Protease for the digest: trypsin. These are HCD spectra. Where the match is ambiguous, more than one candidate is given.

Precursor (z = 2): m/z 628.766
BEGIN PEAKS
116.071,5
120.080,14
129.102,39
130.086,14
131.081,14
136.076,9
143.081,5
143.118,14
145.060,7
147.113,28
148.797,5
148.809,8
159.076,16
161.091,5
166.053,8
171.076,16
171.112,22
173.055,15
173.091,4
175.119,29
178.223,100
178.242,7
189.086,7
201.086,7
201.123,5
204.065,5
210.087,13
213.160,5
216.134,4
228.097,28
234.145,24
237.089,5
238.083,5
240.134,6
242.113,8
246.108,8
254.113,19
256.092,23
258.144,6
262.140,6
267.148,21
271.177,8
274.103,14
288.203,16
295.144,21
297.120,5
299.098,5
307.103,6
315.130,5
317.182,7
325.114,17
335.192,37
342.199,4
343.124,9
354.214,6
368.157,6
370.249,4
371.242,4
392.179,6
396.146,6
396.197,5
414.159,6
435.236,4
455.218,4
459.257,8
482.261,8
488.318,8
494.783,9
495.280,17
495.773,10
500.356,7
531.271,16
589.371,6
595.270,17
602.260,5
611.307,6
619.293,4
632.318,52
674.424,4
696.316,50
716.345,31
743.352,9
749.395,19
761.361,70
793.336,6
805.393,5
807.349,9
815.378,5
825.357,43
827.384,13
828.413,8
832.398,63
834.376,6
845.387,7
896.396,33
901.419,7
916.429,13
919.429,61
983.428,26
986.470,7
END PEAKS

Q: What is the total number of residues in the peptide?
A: 11 residues long.

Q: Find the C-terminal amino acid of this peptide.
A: Residue: arginine (R).

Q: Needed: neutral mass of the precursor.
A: M = (m/z − 1.00728) × 2 = 1255.517 Da.

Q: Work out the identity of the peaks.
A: 175.119 = y1 +R, 288.203 = y2 +I, 435.236 = y3 +M[Oxidation], 595.270 = y4 +C[Carbamidomethyl], 696.316 = y5 +T, 825.357 = y6 +E, 896.396 = y7 +A, 983.428 = y8 +S, 173.055 = b2 +DG, 274.103 = b3 +T, 271.177 = y2-NH3, 371.242 = y3-CH4SO, 531.271 = y4-CH4SO, 632.318 = y5-CH4SO, 761.361 = y6-CH4SO, 807.349 = y6-H2O, 832.398 = y7-CH4SO, 919.429 = y8-CH4SO, 256.092 = b3-H2O, 343.124 = b4-H2O, 414.159 = b5-H2O, 145.060 = a2, 246.108 = a3

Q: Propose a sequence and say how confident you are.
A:
  DGTSAETC[Carbamidomethyl]M[Oxidation]IR (confidence 99%)

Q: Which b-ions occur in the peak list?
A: b2 and b3.

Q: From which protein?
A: Splicing factor Cactin (CTN, F4I2J8), residues 657 to 667 (other genes whose proteins hold it: 2).

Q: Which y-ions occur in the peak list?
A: y1, y2, y3, y4, y5, y6, y7 and y8.